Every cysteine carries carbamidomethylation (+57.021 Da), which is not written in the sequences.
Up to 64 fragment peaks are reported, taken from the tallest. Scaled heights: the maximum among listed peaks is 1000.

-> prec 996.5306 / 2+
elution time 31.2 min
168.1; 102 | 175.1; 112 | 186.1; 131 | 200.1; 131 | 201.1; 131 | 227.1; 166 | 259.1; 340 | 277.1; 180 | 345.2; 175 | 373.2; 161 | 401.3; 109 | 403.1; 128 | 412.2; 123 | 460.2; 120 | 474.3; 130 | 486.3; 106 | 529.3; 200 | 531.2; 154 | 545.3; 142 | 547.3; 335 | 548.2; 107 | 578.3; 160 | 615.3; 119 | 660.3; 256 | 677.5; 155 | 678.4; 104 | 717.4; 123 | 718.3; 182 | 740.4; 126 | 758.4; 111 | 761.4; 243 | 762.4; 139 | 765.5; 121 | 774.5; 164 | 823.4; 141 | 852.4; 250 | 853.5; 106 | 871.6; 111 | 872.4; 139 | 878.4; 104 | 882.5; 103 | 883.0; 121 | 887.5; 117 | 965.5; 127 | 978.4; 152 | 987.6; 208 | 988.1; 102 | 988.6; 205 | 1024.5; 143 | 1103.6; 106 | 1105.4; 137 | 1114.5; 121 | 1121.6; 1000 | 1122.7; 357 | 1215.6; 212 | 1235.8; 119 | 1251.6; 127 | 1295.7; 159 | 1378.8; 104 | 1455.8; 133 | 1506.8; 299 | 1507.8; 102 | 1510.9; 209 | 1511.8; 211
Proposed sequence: VESGLGASGIPHIGSLGDAVR
Confidence: secure
Mods: none
Formula: C85H142N26O29
Calculated monoisotopic mass: 1991.0436 Da
Matched intensity: 38%
Bond coverage: 13 of 20
From protein: Lysine--tRNA ligase (lysS, A9A261)
Location: 36-56
Organism: Nitrosopumilus maritimus
Measured neutral mass: 1991.047 Da
Residues the ladder does not order: V1-E2, S3-G4, G6-A7, S8-G9, S15-G17, A19-V20
Labelled peaks: 1121.6 -> y11; 1122.7 -> y11 M+1; 1506.8 -> y16; 987.6 -> precursor-H2O++; 345.2 -> y3; 774.5 -> y8; 373.2 -> b4; 1024.5 -> y10; 1105.4 -> b12; 201.1 -> a2; 740.4 -> b9-H2O; 717.4 -> y7; 460.2 -> y4; 887.5 -> y9; 175.1 -> y1; 871.6 -> b10; 758.4 -> b9; 1103.6 -> y11-H2O; 486.3 -> b5; 1378.8 -> y14; 882.5 -> y19++; 1507.8 -> y16 M+1

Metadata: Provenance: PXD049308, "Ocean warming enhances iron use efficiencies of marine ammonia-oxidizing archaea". organism=Nitrosopumilus maritimus SCM1. Conditions of this sample: strain: SCM1; material: whole cells; medium: trace metal clean medium with 1 mM ammonia. Digest: trypsin. Measured on Orbitrap Fusion. The fragment scans are low resolution (about ±0.5 m/z).